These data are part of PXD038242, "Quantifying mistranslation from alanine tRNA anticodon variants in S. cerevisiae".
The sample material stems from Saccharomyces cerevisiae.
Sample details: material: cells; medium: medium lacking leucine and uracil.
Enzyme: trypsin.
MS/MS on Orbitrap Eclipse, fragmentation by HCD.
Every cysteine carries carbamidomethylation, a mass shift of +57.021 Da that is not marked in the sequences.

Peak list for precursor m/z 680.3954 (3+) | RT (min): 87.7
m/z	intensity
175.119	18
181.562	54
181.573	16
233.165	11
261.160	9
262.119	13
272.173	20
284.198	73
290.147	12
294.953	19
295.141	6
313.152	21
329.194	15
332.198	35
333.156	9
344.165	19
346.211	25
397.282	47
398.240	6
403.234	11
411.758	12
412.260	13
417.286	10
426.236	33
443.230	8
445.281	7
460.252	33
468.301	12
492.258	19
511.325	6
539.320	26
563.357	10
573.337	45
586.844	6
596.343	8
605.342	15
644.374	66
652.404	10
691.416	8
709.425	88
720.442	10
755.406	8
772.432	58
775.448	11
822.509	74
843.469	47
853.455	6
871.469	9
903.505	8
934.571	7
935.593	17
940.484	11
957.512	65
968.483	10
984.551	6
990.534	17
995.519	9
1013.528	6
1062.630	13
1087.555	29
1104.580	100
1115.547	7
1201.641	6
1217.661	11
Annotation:
  1104.580 y9+
  709.425 b6+
  822.509 b7+
  284.198 b2+
  644.374 y5+
  957.512 y8+
  772.432 y6+
  843.469 y7+
  397.282 b3+
  573.337 y4+
  460.252 y3+
  426.236 int(IPSQ)
  1087.555 y9-NH3+
  539.320 int(PSQLI)
  346.211 b6-H2O++
  313.152 int(PSQ)
  175.119 y1+
  935.593 b8+
  262.119 int(FN)
  411.758 b7++
  290.147 y2+
  468.301 b8++
  940.484 y8-NH3+
  1217.661 y10+
  233.165 int(IF-CO)
  563.357 b5-H2O+
  261.160 int(IF)
  333.156 int(FNA)
  755.406 y6-NH3+
  691.416 b6-H2O+
  443.230 y3-NH3+
  295.141 int(PSQ-H2O)
Peptide call: LK[Acetyl]IPSQLIFNAQALK[Acetyl]DR (0.85); anything else (0.15)
PTMs: acetylation on K2 and acetylation on K15; Chemical formula: C93H155N25O26; Theoretical neutral mass: 2038.1575 Da; Mass error: +3.4 ppm; Intensity explained: 71%; Backbone bonds with an ion: 13 of 16; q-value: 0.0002; Protein's organism: Saccharomyces cerevisiae; Precursor neutral mass: 2038.164 Da; Stretches of unproven order: L1-K2, P4-Q6